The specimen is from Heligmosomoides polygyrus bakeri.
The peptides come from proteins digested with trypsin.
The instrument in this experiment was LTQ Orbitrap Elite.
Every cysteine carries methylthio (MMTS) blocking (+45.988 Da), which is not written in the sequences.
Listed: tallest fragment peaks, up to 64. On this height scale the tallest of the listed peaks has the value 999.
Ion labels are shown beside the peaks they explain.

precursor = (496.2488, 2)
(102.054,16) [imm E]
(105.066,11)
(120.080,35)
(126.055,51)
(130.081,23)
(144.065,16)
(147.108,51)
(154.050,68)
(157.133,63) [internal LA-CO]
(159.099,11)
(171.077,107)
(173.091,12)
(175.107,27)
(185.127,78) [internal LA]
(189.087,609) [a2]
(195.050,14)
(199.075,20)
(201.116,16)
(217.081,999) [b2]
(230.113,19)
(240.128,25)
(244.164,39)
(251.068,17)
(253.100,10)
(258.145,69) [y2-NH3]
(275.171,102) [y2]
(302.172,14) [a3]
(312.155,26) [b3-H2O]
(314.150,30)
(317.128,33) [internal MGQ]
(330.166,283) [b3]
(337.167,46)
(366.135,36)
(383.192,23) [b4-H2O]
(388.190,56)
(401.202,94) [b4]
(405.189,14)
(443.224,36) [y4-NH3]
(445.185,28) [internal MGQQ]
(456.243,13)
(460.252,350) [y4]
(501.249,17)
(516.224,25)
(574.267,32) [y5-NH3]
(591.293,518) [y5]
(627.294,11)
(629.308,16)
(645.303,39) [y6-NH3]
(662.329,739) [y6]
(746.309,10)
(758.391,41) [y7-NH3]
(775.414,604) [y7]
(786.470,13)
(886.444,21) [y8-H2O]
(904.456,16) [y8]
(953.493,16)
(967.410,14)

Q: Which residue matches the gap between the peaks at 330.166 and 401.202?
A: That is a gap of 71.036, so it matches alanine (A) (residue mass 71.037).

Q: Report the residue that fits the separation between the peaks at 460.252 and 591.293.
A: Peak-to-peak difference 131.041; matches methionine (M), residue mass 131.040.

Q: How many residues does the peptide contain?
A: Its length is 9 residues.

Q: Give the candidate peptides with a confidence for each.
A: SELAMGQQK
Reliability: high, 99%

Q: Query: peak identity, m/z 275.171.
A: The signal at m/z 275.171 is annotated y2: the last 2 residues (QK), charge 1+.

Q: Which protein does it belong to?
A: SCP domain-containing protein (HPBE_LOCUS19704, A0A183GC36), residues 63 to 71.

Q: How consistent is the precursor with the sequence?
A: Expected m/z 496.2475; deviation +2.6 ppm.